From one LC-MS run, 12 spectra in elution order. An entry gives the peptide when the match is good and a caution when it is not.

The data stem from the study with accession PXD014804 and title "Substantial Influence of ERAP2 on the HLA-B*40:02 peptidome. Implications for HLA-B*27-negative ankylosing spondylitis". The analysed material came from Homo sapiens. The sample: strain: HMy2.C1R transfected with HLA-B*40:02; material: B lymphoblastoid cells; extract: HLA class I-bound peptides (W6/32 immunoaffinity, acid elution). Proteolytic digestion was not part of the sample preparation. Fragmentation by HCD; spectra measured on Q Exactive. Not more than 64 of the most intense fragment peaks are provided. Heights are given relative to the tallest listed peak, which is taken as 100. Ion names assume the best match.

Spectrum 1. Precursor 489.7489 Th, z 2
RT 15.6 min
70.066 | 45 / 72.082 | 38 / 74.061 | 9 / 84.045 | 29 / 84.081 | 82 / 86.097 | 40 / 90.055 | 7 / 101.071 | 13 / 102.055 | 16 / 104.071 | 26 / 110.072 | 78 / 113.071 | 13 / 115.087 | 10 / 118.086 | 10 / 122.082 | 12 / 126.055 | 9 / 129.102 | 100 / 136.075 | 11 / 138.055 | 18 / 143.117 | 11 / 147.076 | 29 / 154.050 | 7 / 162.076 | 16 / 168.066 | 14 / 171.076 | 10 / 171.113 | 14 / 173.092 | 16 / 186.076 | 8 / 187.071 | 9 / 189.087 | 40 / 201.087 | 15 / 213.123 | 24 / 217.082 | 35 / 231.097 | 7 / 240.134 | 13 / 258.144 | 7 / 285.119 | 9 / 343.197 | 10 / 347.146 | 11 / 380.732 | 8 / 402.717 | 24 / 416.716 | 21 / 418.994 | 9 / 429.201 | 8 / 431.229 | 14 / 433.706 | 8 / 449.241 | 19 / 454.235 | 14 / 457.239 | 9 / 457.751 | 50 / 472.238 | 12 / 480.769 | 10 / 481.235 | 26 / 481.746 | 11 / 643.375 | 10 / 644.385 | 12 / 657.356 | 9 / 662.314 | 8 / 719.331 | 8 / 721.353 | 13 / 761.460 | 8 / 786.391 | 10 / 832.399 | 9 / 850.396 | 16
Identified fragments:
| m/z | ion |
|---|---|
| 84.045 | immonium E-H2O |
| 84.081 | immonium K-NH3 |
| 86.097 | immonium L/I |
| 90.055 | y1 |
| 102.055 | immonium E |
| 147.076 | y2 |
| 240.134 | b2-H2O |
| 258.144 | b2 |
| 416.716 | b7^2+ |
| 457.751 | prec-CH4SO^2+ |
| 481.235 | prec-NH3^2+ |
| 657.356 | y7-CH4SO |
| 662.314 | b5 |
| 719.331 | b6 |
| 721.353 | y7 |
| 832.399 | y8-H2O |
| 850.396 | y8 |
Putative IDs:
#1 KEM(+15.99)EKGLGA (99%)
Calculated monoisotopic mass: 977.4852 Da
Residues whose order the peaks leave open: M3-K5

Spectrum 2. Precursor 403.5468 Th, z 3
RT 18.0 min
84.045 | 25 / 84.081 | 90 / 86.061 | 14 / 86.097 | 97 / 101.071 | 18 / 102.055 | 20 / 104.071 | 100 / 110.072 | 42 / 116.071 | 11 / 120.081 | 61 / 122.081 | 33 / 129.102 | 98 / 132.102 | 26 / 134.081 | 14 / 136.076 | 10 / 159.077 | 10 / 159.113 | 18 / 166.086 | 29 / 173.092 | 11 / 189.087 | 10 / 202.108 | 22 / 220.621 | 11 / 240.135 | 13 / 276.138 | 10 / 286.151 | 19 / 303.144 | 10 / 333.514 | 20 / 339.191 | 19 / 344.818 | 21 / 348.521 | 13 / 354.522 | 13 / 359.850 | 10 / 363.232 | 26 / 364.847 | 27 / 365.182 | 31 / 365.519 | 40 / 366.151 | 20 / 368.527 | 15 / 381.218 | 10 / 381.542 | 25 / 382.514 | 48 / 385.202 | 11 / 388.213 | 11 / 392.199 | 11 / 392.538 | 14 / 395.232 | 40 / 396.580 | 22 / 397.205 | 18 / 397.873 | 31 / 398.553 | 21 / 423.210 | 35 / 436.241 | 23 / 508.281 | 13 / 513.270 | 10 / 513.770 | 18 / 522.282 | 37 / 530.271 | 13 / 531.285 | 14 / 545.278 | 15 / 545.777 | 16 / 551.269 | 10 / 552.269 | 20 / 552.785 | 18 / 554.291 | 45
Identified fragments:
| m/z | ion |
|---|---|
| 84.045 | immonium E-H2O |
| 84.081 | immonium K-NH3 |
| 86.097 | immonium L/I |
| 101.071 | immonium Q |
| 102.055 | immonium E |
| 110.072 | immonium H |
| 120.081 | immonium F |
| 166.086 | y1 |
| 276.138 | b4^2+ |
| 286.151 | b2 |
| 303.144 | y2 |
| 385.202 | y6-NH3^2+ |
| 388.213 | b6-NH3^2+ |
| 397.873 | prec-NH3^3+ |
| 423.210 | b3 |
| 513.270 | b8-H2O^2+ |
| 513.770 | b8-NH3^2+ |
| 522.282 | b8^2+ |
| 530.271 | y4 |
| 551.269 | b4 |
Putative IDs:
#1 REHQKLNHF (99%)
Calculated monoisotopic mass: 1207.6210 Da
Residues whose order the peaks leave open: R1-E2, L6-N7

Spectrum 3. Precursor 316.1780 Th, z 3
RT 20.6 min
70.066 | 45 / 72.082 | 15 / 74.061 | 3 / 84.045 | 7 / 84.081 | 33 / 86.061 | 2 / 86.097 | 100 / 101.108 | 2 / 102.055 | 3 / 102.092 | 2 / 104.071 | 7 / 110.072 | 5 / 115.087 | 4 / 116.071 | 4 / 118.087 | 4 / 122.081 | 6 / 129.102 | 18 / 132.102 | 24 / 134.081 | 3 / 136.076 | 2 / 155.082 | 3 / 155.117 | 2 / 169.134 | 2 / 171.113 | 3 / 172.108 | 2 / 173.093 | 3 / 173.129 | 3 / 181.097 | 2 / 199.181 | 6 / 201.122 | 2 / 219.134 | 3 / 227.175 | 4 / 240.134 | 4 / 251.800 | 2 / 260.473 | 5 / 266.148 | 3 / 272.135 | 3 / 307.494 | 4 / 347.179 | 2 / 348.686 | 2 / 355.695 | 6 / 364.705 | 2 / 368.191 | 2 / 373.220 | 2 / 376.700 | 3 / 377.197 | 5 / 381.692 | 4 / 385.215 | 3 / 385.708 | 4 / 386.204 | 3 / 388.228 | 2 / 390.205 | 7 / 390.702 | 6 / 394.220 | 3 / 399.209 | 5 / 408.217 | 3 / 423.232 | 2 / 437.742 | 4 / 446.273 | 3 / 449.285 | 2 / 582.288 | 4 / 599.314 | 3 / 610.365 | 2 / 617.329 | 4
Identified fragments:
| m/z | ion |
|---|---|
| 70.066 | immonium P |
| 74.061 | immonium T |
| 84.045 | immonium E-H2O |
| 84.081 | immonium K-NH3 |
| 86.097 | immonium L/I |
| 101.108 | a1 |
| 102.055 | immonium E |
| 132.102 | y1 |
| 155.082 | int. GP |
| 201.122 | y2-H2O |
| 219.134 | y2 |
| 240.134 | b2-H2O |
| 355.695 | b7-H2O^2+ |
| 364.705 | b7^2+ |
| 399.209 | b8-H2O^2+ |
| 408.217 | b8^2+ |
Putative IDs:
#1 KEKSGPTSL (75%)

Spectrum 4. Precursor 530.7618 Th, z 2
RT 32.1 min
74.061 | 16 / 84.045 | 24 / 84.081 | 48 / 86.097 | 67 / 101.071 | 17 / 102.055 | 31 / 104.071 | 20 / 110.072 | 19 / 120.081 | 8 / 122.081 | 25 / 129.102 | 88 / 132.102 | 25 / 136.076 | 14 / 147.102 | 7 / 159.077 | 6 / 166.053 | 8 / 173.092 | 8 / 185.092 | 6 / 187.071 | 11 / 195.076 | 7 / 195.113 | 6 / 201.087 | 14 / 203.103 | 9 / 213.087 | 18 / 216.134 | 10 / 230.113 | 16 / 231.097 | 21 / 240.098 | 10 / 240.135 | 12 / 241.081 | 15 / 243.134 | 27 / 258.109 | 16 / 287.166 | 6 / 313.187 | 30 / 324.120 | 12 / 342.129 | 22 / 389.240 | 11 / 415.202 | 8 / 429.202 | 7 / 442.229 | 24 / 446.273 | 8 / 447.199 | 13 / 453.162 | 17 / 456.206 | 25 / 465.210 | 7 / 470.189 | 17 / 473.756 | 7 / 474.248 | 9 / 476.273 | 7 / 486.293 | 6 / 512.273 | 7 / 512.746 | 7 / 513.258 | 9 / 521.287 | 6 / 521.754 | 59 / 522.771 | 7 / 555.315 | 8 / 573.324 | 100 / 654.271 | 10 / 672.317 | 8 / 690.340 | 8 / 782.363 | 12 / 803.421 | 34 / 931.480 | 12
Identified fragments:
| m/z | ion |
|---|---|
| 74.061 | immonium T |
| 84.045 | immonium E-H2O |
| 84.081 | immonium K-NH3 |
| 86.097 | immonium L/I |
| 101.071 | a1 |
| 102.055 | immonium E |
| 132.102 | y1 |
| 185.092 | int. PS |
| 203.103 | int. ET-CO |
| 213.087 | int. ET-H2O |
| 216.134 | int. SK |
| 230.113 | a2 |
| 231.097 | int. ET |
| 240.098 | b2-H2O |
| 241.081 | b2-NH3 |
| 243.134 | y2-H2O |
| 258.109 | b2 |
| 287.166 | y5^2+ |
| 313.187 | int. PSK |
| 342.129 | b3-NH3 |
| 389.240 | y3 |
| 442.229 | int. EPSK |
| 456.206 | b8-H2O^2+ |
| 465.210 | b8^2+ |
| 470.189 | b4-H2O |
| 476.273 | y4 |
| 521.754 | prec-H2O^2+ |
| 555.315 | y5-H2O |
| 573.324 | y5 |
| 654.271 | b6-H2O |
| 782.363 | b7-H2O |
| 803.421 | y7 |
Putative IDs:
#1 QETEPSKEL (99%)
Calculated monoisotopic mass: 1059.5084 Da
Residues whose order the peaks leave open: Q1-E2, T3-E4, K7-E8

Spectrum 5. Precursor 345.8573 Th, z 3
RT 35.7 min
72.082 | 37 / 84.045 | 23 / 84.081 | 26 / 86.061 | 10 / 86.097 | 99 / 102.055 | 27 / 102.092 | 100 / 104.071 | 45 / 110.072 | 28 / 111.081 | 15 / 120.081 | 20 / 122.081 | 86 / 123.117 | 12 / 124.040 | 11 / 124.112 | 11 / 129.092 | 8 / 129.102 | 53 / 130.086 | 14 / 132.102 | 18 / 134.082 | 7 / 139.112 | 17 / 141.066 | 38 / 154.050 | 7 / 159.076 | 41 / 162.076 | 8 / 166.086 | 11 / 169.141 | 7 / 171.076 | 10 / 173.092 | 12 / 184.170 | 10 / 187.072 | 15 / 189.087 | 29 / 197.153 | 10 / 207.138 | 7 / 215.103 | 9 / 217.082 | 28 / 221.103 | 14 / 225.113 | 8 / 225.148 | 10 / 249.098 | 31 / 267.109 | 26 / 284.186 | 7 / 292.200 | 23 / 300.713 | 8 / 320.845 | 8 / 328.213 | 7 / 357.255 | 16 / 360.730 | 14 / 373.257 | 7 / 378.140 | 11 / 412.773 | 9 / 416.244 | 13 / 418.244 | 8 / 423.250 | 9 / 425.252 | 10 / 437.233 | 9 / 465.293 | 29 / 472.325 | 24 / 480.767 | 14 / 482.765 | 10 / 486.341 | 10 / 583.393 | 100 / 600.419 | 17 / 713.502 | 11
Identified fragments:
| m/z | ion |
|---|---|
| 72.082 | immonium V |
| 84.045 | immonium E-H2O |
| 86.097 | immonium L/I |
| 102.055 | immonium E |
| 110.072 | immonium H |
| 159.076 | a2 |
| 187.072 | b2 |
| 292.200 | y5^2+ |
| 360.730 | y6^2+ |
| 373.257 | y3 |
| 416.244 | y7-H2O^2+ |
| 425.252 | y7^2+ |
| 480.767 | y8-H2O^2+ |
| 486.341 | y4 |
| 583.393 | y5 |
Putative IDs:
#1 GEEHPIRVV (99%)
Calculated monoisotopic mass: 1034.5509 Da
Residues whose order the peaks leave open: G1-E2, R7-V9

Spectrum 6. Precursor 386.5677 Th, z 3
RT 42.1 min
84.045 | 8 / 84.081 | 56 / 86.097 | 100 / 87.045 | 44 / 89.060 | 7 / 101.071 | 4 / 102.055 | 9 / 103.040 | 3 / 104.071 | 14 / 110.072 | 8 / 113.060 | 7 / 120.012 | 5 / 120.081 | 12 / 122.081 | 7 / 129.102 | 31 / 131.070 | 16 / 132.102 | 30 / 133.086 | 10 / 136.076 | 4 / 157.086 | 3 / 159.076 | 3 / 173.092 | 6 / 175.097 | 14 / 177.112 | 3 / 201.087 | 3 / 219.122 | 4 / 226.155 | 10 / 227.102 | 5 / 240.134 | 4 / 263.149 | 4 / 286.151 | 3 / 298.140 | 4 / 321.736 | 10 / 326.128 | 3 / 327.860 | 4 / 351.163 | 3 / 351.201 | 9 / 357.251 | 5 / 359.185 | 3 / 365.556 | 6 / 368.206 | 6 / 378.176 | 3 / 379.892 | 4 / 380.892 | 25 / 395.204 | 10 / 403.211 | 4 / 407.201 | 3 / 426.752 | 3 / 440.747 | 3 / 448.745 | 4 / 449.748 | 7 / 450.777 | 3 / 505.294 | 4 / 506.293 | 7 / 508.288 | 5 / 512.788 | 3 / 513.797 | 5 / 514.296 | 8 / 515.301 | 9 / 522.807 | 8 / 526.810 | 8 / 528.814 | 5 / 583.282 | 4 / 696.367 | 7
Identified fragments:
| m/z | ion |
|---|---|
| 84.045 | immonium E-H2O |
| 84.081 | immonium K-NH3 |
| 86.097 | immonium L/I |
| 102.055 | immonium E |
| 132.102 | y1 |
| 240.134 | b2-H2O |
| 321.736 | y5^2+ |
| 380.892 | prec-NH3^3+ |
| 448.745 | b7-NH3^2+ |
| 450.777 | y7^2+ |
| 505.294 | b8-NH3^2+ |
| 506.293 | y8-H2O^2+ |
| 513.797 | b8^2+ |
| 515.301 | y8^2+ |
Putative IDs:
#1 KEEEIRKIL (98%)
Calculated monoisotopic mass: 1156.6816 Da
Residues whose order the peaks leave open: I5-I8

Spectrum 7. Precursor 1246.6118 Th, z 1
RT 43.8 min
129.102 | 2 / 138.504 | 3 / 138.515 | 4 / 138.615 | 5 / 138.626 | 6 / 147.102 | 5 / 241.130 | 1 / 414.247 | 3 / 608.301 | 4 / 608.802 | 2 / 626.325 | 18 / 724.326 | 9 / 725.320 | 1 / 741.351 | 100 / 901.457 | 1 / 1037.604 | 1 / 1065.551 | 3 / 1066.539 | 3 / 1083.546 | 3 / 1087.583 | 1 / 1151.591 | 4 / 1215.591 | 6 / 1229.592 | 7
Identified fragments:
| m/z | ion |
|---|---|
| 414.247 | b3 |
| 626.325 | b5 |
| 724.326 | b6-NH3 |
| 741.351 | b6 |
| 1065.551 | b9 |
| 1229.592 | prec-NH3 |
Putative IDs:
#1 REKPDDPLNY (90%)
Calculated monoisotopic mass: 1245.5990 Da
Residues whose order the peaks leave open: R1-K3, P4-D5, P7-N9

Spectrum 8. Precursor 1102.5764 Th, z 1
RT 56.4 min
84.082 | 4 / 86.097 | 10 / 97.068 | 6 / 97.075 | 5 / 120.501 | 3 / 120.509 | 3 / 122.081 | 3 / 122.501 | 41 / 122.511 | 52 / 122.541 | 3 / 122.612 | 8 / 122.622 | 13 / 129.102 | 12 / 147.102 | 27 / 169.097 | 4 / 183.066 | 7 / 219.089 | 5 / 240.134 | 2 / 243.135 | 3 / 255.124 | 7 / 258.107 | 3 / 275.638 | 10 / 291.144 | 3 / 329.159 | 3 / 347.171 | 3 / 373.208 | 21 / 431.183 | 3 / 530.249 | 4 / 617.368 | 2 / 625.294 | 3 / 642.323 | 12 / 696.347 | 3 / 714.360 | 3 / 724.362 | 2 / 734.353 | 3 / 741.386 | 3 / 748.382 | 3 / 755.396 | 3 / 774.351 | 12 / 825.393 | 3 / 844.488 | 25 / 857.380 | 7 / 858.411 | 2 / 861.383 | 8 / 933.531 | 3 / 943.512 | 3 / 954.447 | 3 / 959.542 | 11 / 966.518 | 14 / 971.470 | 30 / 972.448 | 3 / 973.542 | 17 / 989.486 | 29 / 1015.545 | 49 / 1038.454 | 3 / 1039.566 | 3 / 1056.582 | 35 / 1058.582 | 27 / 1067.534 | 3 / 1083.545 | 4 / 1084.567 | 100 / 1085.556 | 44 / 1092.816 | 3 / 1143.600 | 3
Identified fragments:
| m/z | ion |
|---|---|
| 86.097 | immonium L/I |
| 243.135 | y2-H2O |
| 617.368 | y5 |
| 625.294 | b5-NH3 |
| 642.323 | b5 |
| 724.362 | b6-NH3 |
| 741.386 | b6 |
| 844.488 | y7 |
| 954.447 | b8-NH3 |
| 971.470 | b8 |
| 973.542 | y8 |
| 1084.567 | prec-H2O |
| 1085.556 | prec-NH3 |
Putative IDs:
#1 EELNRVTEL (99%)
Calculated monoisotopic mass: 1101.5666 Da
Residues whose order the peaks leave open: L3-N4, T7-E8

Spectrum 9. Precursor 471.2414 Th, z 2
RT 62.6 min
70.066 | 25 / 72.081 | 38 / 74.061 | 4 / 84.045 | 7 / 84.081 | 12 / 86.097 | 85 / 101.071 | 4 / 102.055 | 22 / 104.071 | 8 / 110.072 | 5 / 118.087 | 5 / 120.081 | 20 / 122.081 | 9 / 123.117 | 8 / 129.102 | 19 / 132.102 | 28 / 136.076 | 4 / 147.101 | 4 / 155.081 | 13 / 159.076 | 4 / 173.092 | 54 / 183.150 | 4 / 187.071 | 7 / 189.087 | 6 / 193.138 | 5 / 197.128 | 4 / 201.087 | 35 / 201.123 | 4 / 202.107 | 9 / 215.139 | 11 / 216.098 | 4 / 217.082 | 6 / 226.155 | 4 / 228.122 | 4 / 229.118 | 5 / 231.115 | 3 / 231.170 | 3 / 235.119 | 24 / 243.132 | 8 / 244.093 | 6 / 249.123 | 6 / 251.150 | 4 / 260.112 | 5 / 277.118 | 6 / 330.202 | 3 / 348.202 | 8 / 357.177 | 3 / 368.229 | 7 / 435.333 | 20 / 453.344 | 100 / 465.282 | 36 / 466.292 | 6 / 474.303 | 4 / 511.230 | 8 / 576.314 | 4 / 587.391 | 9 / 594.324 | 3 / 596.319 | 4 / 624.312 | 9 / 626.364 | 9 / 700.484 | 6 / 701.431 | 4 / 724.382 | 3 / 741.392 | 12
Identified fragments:
| m/z | ion |
|---|---|
| 70.066 | immonium P |
| 72.081 | immonium V |
| 84.045 | immonium E-H2O |
| 86.097 | immonium L/I |
| 102.055 | immonium E |
| 110.072 | immonium H |
| 118.087 | y1 |
| 120.081 | immonium F |
| 173.092 | a2 |
| 201.087 | b2 |
| 231.170 | y2 |
| 235.119 | int. PH |
| 249.123 | int. EF-CO |
| 251.150 | int. HI |
| 277.118 | int. EF |
| 348.202 | int. PHI |
| 368.229 | y3 |
| 465.282 | y4 |
| 511.230 | int. FEPH |
| 576.314 | y5-H2O |
| 594.324 | y5 |
| 741.392 | y6 |
Putative IDs:
#1 AEFEPHIV (99%)
Calculated monoisotopic mass: 940.4654 Da
Residues whose order the peaks leave open: A1-E2

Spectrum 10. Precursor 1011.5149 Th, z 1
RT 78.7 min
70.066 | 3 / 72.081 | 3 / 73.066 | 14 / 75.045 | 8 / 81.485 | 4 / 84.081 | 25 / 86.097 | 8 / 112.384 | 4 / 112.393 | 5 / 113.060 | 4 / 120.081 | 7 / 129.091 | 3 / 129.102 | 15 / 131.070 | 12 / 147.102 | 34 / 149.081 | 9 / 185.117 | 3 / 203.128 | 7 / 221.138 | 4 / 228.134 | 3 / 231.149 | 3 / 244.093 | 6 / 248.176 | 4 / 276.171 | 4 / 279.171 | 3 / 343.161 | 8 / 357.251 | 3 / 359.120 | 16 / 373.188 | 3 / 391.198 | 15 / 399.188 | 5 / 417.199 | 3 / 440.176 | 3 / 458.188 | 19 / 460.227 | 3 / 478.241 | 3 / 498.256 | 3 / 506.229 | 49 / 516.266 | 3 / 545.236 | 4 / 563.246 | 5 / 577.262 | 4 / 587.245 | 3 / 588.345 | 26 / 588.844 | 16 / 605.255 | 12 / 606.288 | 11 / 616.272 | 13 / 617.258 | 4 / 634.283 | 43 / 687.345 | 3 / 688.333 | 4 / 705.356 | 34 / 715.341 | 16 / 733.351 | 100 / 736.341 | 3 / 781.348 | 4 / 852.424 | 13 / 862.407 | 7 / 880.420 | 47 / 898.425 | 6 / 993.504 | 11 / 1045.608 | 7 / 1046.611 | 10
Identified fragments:
| m/z | ion |
|---|---|
| 72.081 | immonium V |
| 84.081 | immonium K-NH3 |
| 86.097 | immonium L/I |
| 120.081 | immonium F |
| 228.134 | int. GAV |
| 244.093 | int. DGA |
| 248.176 | a2 |
| 276.171 | b2 |
| 279.171 | y2 |
| 343.161 | int. DGAV |
| 359.120 | int. DDGA |
| 391.198 | b3 |
| 506.229 | b4 |
| 545.236 | b5-H2O |
| 563.246 | b5 |
| 606.288 | a6 |
| 616.272 | b6-H2O |
| 617.258 | b6-NH3 |
| 634.283 | b6 |
| 705.356 | a7 |
| 715.341 | b7-H2O |
| 733.351 | b7 |
| 852.424 | a8 |
| 862.407 | b8-H2O |
| 880.420 | b8 |
| 993.504 | prec-H2O |
Putative IDs:
#1 KFDDGAVFL (99%)
Calculated monoisotopic mass: 1010.5073 Da
Residues whose order the peaks leave open: K1-F2

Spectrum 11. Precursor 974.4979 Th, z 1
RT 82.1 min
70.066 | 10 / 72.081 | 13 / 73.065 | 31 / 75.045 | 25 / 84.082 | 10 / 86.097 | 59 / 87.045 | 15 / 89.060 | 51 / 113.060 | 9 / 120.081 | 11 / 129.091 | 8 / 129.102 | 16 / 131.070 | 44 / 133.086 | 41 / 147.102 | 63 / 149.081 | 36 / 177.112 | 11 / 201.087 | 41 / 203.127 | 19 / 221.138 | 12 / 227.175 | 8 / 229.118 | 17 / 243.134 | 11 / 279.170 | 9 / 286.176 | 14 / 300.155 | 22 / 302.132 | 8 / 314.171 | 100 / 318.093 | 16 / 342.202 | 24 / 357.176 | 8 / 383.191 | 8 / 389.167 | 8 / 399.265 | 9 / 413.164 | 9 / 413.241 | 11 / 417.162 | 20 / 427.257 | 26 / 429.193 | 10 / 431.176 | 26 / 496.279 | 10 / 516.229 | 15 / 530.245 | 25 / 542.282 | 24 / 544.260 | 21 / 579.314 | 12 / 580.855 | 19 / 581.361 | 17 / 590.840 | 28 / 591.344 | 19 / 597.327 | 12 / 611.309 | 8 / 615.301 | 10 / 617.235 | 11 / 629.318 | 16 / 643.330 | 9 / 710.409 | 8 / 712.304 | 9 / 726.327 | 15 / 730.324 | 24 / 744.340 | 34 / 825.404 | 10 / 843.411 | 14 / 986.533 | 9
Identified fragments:
| m/z | ion |
|---|---|
| 72.081 | immonium V |
| 86.097 | immonium L/I |
| 201.087 | b2 |
| 286.176 | a3 |
| 302.132 | int. SDV |
| 314.171 | b3 |
| 318.093 | int. DSD |
| 342.202 | int. ILD |
| 417.162 | int. DSDV |
| 427.257 | b4 |
| 431.176 | int. LDSD |
| 530.245 | y5-H2O |
| 542.282 | b5 |
| 611.309 | b6-H2O |
| 629.318 | b6 |
| 643.330 | y6-H2O |
| 726.327 | b7-H2O |
| 744.340 | b7 |
| 825.404 | b8-H2O |
| 843.411 | b8 |
Putative IDs:
#1 AEILDSDVL (90%)
Calculated monoisotopic mass: 973.4968 Da
Residues whose order the peaks leave open: A1-E2

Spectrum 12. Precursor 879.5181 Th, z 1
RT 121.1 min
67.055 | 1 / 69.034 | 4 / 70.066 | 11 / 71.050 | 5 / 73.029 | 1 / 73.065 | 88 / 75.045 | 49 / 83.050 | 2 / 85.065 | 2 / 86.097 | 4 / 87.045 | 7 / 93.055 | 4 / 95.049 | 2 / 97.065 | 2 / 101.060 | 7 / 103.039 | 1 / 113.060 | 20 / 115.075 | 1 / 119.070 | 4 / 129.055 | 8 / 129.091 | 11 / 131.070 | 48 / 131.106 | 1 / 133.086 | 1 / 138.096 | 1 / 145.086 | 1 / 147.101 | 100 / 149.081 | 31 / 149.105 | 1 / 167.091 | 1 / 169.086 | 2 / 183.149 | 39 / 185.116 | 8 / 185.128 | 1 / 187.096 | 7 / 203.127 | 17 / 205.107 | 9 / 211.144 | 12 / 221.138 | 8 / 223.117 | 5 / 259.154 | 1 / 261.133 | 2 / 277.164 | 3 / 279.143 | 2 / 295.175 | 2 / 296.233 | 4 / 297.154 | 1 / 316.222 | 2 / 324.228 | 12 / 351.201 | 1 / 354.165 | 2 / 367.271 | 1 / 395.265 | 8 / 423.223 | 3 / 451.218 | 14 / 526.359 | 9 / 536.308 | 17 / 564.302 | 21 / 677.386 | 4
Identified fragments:
| m/z | ion |
|---|---|
| 70.066 | immonium P |
| 86.097 | immonium L/I |
| 185.128 | y2-H2O |
| 316.222 | y3 |
| 354.165 | b3 |
| 423.223 | a4 |
| 451.218 | b4 |
| 526.359 | y5 |
| 536.308 | a5 |
| 564.302 | b5 |
| 677.386 | b6 |
Putative IDs:
#1 (-17.03)-QEIPIIAL (90%)
Calculated monoisotopic mass: 878.5113 Da
Residues whose order the peaks leave open: Q1-I3, A7-L8